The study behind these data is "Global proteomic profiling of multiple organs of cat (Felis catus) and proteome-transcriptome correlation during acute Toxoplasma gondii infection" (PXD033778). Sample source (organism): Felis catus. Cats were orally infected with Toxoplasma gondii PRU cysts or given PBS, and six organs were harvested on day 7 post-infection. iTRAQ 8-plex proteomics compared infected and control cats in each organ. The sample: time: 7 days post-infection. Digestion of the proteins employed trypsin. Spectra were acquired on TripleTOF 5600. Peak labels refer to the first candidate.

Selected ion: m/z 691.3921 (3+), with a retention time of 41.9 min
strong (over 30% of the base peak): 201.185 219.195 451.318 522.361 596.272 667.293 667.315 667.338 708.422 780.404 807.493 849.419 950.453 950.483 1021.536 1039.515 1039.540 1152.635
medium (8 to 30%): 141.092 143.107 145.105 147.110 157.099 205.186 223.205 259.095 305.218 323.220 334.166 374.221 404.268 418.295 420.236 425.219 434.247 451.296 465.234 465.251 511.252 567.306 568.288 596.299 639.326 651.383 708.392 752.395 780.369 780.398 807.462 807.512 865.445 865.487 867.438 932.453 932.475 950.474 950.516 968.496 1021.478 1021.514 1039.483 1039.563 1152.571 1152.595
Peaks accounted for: 451.318 (y1), 522.361 (y2), 708.422 (y4), 807.493 (y5), 465.251 (b1), 596.272 (b2), 667.315 (b3), 780.404 (b4), 867.438 (b5), 968.496 (b6), 1039.515 (b7), 1152.595 (b8), 849.419 (b5-H2O), 950.474 (b6-H2O), 1021.514 (b7-H2O), 568.288 (a2), 639.326 (a3)
Sequence: [iTRAQ8plex]-C[Carbamidomethyl]MALSTAILVGEAK[iTRAQ8plex], probability 99%
Mods: an iTRAQ 8-plex tag on the N-terminus, carbamidomethylation on C1 and an iTRAQ 8-plex tag on K14 | Monoisotopic mass: 2071.1631 Da | Explained intensity: 40% | Bond coverage: 12 of 13 | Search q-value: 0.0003 | Protein match: methylmalonate-semialdehyde dehydrogenase (CoA acylating) (ALDH6A1, A0ABI8AAA9) | Location: 352-365